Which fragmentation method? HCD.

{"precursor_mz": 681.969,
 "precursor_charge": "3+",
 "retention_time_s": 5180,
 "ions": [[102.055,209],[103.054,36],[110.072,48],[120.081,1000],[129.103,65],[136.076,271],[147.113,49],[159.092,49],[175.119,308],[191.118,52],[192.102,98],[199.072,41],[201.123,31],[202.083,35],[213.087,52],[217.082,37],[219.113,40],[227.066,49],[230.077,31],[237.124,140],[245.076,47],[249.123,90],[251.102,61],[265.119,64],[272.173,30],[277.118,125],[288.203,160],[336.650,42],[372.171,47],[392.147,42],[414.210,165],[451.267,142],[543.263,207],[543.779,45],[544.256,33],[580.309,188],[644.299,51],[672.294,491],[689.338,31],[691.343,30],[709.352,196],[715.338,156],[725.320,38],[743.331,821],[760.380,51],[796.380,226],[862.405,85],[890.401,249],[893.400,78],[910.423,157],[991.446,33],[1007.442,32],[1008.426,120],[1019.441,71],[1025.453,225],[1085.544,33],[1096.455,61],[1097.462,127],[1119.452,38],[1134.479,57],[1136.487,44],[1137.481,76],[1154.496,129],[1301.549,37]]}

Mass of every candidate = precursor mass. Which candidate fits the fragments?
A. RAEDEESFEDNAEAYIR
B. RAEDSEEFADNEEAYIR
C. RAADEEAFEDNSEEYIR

C. Tally of matched b and y ions: 3 for A, 4 for B and 17 for C.

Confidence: 99%
Peak labels: imm(E) = 102.055, imm(F) = 120.081, imm(Y) = 136.076, y1 = 175.119, internal AF-28 = 191.118, internal SE-18 = 199.072, internal NS = 202.083, internal SE = 217.082, internal AF = 219.113, internal DE-18 = 227.066, internal DN = 230.077, internal DE = 245.076, internal FE-28 = 249.123, internal FE = 277.118, y2 = 288.203, b6^2+ = 336.650, b7^2+ = 372.171, internal FED = 392.147, b4 = 414.210, y3 = 451.267, y4 = 580.309, a6 = 644.299, b6 = 672.294, y5-18 = 691.343, y5 = 709.352, a7 = 715.338, b7-18 = 725.320, b7 = 743.331, y6 = 796.380, a8 = 862.405, b8 = 890.401, y7-17 = 893.400, y7 = 910.423, a9 = 991.446, y8-18 = 1007.442, y8-17 = 1008.426, b9 = 1019.441, y8 = 1025.453, b10 = 1134.479, y9-18 = 1136.487, y9 = 1154.496